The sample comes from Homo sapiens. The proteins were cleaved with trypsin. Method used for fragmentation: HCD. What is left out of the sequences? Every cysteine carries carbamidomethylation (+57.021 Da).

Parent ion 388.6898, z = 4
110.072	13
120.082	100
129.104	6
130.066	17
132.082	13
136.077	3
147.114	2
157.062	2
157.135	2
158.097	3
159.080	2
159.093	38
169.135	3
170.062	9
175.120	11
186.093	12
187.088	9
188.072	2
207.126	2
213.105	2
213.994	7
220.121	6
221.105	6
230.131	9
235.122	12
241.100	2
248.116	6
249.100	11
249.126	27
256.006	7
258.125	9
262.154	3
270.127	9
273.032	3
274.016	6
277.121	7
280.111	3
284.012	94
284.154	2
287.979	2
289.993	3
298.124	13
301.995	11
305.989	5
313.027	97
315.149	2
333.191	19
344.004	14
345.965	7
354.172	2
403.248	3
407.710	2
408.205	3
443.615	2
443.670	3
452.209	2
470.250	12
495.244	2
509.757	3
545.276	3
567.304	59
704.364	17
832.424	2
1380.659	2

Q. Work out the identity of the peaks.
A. H immonium 110.07; F immonium 120.08; AS internal 159.08; W immonium 159.09; y(1) 175.12; HP-CO internal 207.13; WA-CO internal 230.13; HP internal 235.12; a(2) 249.13; WA internal 258.13; y(2) 262.15; b(2) 277.12; y(5)²⁺ 284.15; WQ internal 315.15; y(3) 333.19; y(7)-H2O²⁺ 407.71; y(7)-NH3²⁺ 408.21; WQH internal 452.21; y(4) 470.25; y(8)²⁺ 509.76; y(9)²⁺ 545.28; y(5) 567.30; y(6) 704.36; y(7) 832.42

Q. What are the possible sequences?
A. FEWAWQHPHASR (99%)

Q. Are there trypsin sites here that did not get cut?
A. No, none.

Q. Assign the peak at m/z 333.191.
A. It is y(3) at m/z 333.191: the last 3 residues (ASR), charge 1+.